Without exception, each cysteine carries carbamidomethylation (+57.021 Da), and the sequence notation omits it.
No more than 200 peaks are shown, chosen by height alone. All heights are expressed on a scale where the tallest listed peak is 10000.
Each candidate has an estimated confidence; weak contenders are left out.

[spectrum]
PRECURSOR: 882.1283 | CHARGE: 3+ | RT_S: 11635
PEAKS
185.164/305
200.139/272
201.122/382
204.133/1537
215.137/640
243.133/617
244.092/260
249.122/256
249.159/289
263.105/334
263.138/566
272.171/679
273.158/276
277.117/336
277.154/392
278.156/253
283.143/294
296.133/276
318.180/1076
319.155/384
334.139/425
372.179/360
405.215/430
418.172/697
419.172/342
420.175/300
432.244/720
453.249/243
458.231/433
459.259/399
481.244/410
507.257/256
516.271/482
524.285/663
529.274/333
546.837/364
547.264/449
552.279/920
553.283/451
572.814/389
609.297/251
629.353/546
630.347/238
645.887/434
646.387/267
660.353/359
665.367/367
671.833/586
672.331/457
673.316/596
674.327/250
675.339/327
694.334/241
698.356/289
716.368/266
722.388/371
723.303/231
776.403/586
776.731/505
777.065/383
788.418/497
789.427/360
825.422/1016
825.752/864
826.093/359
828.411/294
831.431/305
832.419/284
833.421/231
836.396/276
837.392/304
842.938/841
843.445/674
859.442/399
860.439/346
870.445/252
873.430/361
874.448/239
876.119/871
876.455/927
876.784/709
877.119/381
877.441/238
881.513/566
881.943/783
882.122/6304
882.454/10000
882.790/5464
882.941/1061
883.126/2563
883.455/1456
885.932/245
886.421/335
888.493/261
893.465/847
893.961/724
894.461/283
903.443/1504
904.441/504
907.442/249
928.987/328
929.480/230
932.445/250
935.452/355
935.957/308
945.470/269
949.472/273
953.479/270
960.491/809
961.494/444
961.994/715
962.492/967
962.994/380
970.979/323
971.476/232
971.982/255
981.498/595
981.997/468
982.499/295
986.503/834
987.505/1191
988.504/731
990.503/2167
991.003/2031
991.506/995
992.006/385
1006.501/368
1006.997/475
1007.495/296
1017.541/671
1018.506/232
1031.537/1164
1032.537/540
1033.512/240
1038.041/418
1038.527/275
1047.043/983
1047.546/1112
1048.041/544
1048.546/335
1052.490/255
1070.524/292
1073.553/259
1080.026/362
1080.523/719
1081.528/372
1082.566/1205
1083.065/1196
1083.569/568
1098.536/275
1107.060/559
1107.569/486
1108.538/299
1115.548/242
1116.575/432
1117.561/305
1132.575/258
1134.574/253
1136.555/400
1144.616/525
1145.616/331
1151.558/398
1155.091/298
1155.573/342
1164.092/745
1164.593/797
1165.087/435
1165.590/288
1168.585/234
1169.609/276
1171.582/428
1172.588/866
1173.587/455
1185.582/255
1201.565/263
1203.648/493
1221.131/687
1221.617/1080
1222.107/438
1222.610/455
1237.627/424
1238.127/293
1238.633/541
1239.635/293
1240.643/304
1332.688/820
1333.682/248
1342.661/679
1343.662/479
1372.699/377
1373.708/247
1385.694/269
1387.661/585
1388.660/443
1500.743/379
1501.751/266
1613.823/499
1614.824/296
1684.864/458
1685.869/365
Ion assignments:
ion	m/z
y2	204.13
y4	432.24
y5	547.26
y6	660.35
y7	788.42
y8	903.44
y9	1031.54
y9^2	516.27
y10	1144.62
y10^2	572.81
y11^2	629.35
y15	1684.86
y15^2	842.94
y16^2	893.47
y17^2	961.99
y18^2	990.50
y19^2	1047.04
y20^2	1082.57
y21^2	1164.09
y21^3	776.40
y22^2	1237.63
y22^3	825.42
b3	318.18
b4	481.24
b5	552.28
b6	665.37
b7	722.39
b8	859.44
b9	960.49
b10^2	529.27
b11	1171.58
b13	1387.66
b13^2	694.33
b14	1500.74
b15	1613.82
b17^2	928.99
b20^2	1107.06
b22^2	1221.13
y8-17	886.42
y17-17^2	953.48
y18-18^2	981.50
y19-18^2	1038.04
y19-17^2	1038.53
y20-18^2	1073.55
y21-17^2	1155.57
b20-17^2	1098.54
b21-17^2	1155.09
a4	453.25
a5	524.29
prec-18^3	876.12
prec^3	882.12
internal DQ	244.09
internal GHT	296.13
internal YAIG	405.22
b5 iso1	553.28
y21^3 iso1	776.73
y21^3 iso2	777.07
y7 iso1	789.43
y22^3 iso1	825.75
y22^3 iso2	826.09
y15^2 iso1	843.45
b8 iso1	860.44
prec-18^3 iso1	876.46
prec-18^3 iso2	876.78
prec-18^3 iso3	877.12
prec^3 iso1	882.45
prec^3 iso2	882.79
prec^3 iso3	883.13
y16^2 iso1	893.96
y16^2 iso2	894.46
y8 iso1	904.44
b17^2 iso1	929.48
b9 iso1	961.49
y17^2 iso1	962.49
y17^2 iso2	962.99
y18-18^2 iso1	982.00
y18-18^2 iso2	982.50
y18^2 iso1	991.00
y18^2 iso2	991.51
y18^2 iso3	992.01
y9 iso1	1032.54
y19^2 iso1	1047.55
y19^2 iso2	1048.04
y19^2 iso3	1048.55
y20^2 iso1	1083.07
y20^2 iso2	1083.57
b20^2 iso1	1107.57
y10 iso1	1145.62
y21^2 iso1	1164.59
y21^2 iso2	1165.09
y21^2 iso3	1165.59
y22^2 iso1	1238.13
y22^2 iso2	1238.63
b13 iso1	1388.66
b14 iso1	1501.75
b15 iso1	1614.82
y15 iso1	1685.87
Likeliest peptide: GLFYAIGHTPNTDLLKDQIDLDGK
Match confidence: 99%
Mods: none
Theoretical neutral mass: 2643.3544 Da
Precursor mass error: +3.3 ppm
Bonds covered: 19 of 23
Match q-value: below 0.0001
Neutral mass: 2643.363 Da

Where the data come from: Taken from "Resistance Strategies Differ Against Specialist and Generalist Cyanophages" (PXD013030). Sample details: organism: Synechococcus; treatment: cyanophage infection. Peptides were generated by digestion with trypsin. Setup: Q Exactive, HCD.